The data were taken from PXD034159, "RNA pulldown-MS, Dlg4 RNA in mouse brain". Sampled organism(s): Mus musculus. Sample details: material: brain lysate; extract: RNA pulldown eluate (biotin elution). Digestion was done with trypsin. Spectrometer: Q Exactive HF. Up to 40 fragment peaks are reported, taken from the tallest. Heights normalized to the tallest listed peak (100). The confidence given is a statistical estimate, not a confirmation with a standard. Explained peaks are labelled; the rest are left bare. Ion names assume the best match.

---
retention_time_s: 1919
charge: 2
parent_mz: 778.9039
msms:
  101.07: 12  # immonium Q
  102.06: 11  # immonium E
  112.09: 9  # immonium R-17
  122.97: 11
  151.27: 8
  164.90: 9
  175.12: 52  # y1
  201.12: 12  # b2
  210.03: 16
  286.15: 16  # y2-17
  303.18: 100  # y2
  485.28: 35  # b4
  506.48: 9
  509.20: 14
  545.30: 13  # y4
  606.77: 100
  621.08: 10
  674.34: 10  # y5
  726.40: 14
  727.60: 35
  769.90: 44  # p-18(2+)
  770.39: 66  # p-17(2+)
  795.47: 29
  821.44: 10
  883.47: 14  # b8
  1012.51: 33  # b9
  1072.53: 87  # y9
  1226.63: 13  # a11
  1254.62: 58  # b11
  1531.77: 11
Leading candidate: LSQRPTAEELEQR
Confidence in the match: 99%
PTMs: none
Molecular formula: C64H109N21O24
Precursor mass error: -1.4 ppm
Explained intensity: 68%
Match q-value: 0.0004
Neutral mass: 1555.793 Da
Stretches of unproven order: L1-S2, Q3-R4, P5-E8, L10-E11